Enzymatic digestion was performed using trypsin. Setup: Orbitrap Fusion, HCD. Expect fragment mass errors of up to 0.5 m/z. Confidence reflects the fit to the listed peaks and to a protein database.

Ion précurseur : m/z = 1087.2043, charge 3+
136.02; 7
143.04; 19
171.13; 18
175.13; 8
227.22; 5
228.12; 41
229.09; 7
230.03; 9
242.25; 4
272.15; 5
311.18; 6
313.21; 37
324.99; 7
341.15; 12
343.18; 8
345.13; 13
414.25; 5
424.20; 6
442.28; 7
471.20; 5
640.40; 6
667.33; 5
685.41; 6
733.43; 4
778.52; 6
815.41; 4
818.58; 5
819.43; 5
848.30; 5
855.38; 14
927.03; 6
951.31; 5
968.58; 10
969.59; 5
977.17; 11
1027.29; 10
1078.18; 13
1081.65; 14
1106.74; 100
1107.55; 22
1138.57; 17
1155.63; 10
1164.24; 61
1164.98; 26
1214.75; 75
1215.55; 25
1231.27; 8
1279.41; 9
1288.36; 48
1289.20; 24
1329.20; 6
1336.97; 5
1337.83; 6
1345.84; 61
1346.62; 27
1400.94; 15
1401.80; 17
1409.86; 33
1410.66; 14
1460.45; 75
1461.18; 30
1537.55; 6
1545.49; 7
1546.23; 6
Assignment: VAGITQDFTDGTTTNTGRGLDVAISQNGFFR (confidence 99%)
PTMs: none
Formula: C140H219N41O49
Theoretical neutral mass: 3258.5905 Da
Mass error: +0.2 ppm
Share of listed intensity explained: 70%
Bond coverage: 17 of 30
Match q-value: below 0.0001
Neutral mass: 3258.591 Da
Order taken from the database: V1-A2, T14-D21, V22-A23, S25-Q26, N27-F30
Peaks accounted for:
y1	175.13
y5	640.40
y7	855.38
y8	968.58
y10	1138.57
y18++	977.17
y19++	1027.29
y20++	1078.18
y21++	1106.74
y22++	1164.24
y23++	1214.75
y24++	1288.36
y25++	1345.84
y26++	1409.86
y27++	1460.45
y29++	1545.49
b2	171.13
b3	228.12
b4	341.15
b5	442.28
b7	685.41
b7++	343.18
y26-H2O++	1400.94
b5-H2O	424.20
b7-H2O	667.33
b8-NH3	815.41
a2	143.04
a4	313.21
a5	414.25
b29-H2O++ or b29-NH3++	1461.18
y8 isotope	969.59